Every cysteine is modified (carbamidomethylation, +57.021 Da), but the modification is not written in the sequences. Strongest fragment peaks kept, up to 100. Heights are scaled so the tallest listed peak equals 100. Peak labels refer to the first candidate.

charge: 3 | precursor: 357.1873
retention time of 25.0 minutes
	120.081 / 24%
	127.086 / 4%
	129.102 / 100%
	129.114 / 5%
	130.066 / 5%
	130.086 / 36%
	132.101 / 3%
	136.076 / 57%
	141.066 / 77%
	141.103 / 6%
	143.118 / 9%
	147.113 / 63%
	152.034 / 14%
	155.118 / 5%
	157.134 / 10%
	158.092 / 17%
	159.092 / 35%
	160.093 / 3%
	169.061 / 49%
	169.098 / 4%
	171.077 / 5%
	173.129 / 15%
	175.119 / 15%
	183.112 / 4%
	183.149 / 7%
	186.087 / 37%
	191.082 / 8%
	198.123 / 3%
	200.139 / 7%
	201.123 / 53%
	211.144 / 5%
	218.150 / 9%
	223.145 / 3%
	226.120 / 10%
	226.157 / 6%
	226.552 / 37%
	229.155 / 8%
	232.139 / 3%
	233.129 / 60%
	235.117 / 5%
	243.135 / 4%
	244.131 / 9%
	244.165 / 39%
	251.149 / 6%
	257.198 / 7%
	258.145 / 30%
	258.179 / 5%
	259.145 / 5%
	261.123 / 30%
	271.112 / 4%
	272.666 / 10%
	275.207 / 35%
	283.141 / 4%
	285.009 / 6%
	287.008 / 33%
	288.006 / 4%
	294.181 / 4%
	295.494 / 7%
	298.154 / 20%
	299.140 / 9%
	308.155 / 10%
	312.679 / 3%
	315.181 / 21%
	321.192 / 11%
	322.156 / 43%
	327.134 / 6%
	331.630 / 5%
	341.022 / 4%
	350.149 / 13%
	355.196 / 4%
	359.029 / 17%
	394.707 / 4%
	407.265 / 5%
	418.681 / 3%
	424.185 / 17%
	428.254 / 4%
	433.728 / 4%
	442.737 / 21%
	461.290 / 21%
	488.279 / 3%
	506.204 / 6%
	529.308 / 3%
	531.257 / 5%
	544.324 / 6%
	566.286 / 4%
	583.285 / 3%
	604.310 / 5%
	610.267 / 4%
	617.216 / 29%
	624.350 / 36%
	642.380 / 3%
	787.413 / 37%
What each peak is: [(147.113, "y1"), (275.207, "y2"), (461.290, "y3"), (624.350, "y4"), (312.679, "y4^2"), (787.413, "y5"), (442.737, "y6^2"), (295.494, "y6^3"), (186.087, "b2"), (283.141, "b3"), (129.102, "y1-H2O"), (130.086, "y1-NH3"), (257.198, "y2-H2O"), (258.179, "y2-NH3"), (169.061, "b2-NH3"), (158.092, "a2"), (424.185, "internal PYY"), (610.267, "internal PYYW"), (136.076, "Imm-Y"), (159.092, "Imm-W"), (160.093, "Imm-W 13C")]
Leading candidate: ANPYYWKK
ID confidence: 99%
Modifications: none
Calculated mass: 1068.5393 Da
From protein: ABC-type dipeptide transport system, periplasmic component (Ferpe_1837, H9UEE5)
Position in protein: 230-237
Measured neutral mass: 1068.540 Da

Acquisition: Organism: Fervidobacterium pennivorans DSM 9078. Sample details: strain: DSM 9078; genome: CP003260. The proteins underwent trypsin digestion. Analysis was carried out on Orbitrap Exploris 480.